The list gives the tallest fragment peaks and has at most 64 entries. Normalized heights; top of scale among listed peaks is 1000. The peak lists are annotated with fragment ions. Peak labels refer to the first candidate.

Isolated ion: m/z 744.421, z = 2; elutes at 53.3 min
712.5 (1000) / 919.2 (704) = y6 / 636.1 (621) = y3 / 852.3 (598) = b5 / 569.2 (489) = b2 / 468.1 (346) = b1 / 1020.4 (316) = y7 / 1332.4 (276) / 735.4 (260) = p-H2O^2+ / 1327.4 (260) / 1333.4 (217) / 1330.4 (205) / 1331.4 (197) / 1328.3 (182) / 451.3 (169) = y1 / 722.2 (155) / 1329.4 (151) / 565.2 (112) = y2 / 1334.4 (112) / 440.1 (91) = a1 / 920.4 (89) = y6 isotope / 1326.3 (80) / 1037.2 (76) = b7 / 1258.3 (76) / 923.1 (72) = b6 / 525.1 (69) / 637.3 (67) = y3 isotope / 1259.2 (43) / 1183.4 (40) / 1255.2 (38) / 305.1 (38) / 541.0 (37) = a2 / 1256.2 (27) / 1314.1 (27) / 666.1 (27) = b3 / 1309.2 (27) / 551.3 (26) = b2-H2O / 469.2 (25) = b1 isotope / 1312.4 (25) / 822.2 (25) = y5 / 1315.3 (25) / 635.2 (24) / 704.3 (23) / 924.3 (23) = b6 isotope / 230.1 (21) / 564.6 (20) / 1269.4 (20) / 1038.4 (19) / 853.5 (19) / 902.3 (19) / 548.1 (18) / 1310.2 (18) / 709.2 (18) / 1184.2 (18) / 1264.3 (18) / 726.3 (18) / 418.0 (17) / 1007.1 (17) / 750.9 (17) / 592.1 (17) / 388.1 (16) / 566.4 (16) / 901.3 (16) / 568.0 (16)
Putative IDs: {"(tmtpro)-YTPADANK(tmtpro)": "99%"}
Molecular formula: C54[13C]14H108N12[15N]4O20
Calculated monoisotopic mass: 1486.8277 Da
Explained intensity: 53%
Backbone bonds with an ion: 6 of 7
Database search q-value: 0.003
Cleavage: one end was not made by the enzyme
Order taken from the database: A4-D5

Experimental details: This one is from Bacillus phage SPO1. Sample details: material: phage-infected cell lysate; extract: soluble protein after heat treatment (PISA); multiplexed conditions: buffer control, 3′3′-cGAMP 200 µM, 3′3′-cGG 200 µM; heat gradient 48–58 °C. The proteins underwent trypsin digestion. Fragmentation by CID; spectra measured on Orbitrap Eclipse. Fragment tolerance: 0.5 m/z.